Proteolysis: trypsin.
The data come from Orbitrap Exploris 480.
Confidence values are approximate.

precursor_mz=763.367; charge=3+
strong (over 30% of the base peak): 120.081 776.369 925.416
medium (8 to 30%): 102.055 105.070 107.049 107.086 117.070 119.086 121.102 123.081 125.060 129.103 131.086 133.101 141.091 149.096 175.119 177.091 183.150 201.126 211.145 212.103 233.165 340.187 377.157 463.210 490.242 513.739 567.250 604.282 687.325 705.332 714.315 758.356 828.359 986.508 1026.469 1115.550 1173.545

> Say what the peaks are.
175.119 -> y1 +R; 567.250 -> y5; 714.315 -> y6 +F; 828.359 -> y7 +N; 925.416 -> y8 +P; 463.210 -> y8^2+; 1026.469 -> y9 +T; 513.739 -> y9^2+; 1173.545 -> y10 +F; 377.157 -> b3 +[-17.0265]-QQH; 490.242 -> b4 +I; 604.282 -> b5 +N; 705.332 -> b6 +T; 776.369 -> b7 +A; 986.508 -> b9 +PI; 1115.550 -> b10 +E; 687.325 -> b6-H2O; 758.356 -> b7-H2O; 212.103 -> a2; 183.150 -> int(PI-CO); 211.145 -> int(PI); 340.187 -> int(PIE); 102.055 -> E immonium; 120.081 -> F immonium

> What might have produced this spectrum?
[-17.0265]-QQHINTAPIEFTPNFGYGDR
ID confidence: high, 90%